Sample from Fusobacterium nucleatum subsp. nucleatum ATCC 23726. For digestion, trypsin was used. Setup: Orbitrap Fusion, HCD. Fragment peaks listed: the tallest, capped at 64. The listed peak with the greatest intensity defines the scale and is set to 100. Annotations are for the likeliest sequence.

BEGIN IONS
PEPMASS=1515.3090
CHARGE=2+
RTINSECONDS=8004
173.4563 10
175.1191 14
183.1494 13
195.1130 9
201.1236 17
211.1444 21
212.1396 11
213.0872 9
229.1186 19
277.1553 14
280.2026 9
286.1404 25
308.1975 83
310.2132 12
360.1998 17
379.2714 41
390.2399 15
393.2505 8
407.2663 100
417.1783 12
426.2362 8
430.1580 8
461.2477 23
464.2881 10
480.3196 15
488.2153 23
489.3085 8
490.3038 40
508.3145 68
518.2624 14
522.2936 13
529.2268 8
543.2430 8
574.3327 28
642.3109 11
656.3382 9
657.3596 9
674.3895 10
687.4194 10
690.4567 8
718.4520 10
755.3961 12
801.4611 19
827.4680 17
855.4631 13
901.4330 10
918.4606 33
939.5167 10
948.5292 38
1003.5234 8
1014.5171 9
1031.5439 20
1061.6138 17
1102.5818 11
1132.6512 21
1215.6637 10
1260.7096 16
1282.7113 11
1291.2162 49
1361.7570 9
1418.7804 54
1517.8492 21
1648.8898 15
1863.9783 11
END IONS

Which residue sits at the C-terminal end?
Arginine [R].

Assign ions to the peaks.
y(1) +R = 175.12, y(3) +GQ = 360.20, y(4) +T = 461.25, y(5) +L = 574.33, y(6) +I = 687.42, y(7) +N = 801.46, y(8) +F = 948.53, y(9) +I = 1061.61, y(10) +A = 1132.65, y(11) +Q = 1260.71, y(12) +T = 1361.76, y(13) +G = 1418.78, y(14) +V = 1517.85, y(15) +M = 1648.89, y(17) +SQ = 1863.98, y(24)^2 = 1291.22, b(2) +DL = 229.12, b(3) +G = 286.14, b(8) = 855.46, y(24)-17^2 = 1282.71, a(2) = 201.12, a(8) = 827.47, internal PPL = 308.20, internal PLV = 310.21, internal PPLV = 407.27, internal PLSQ = 426.24, internal PPLVT = 508.31

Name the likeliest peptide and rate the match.
DLGYPPLVTPLSQMVGTQAIFNILTGQR
Reliability: confident

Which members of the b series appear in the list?
b2, b3 and b8.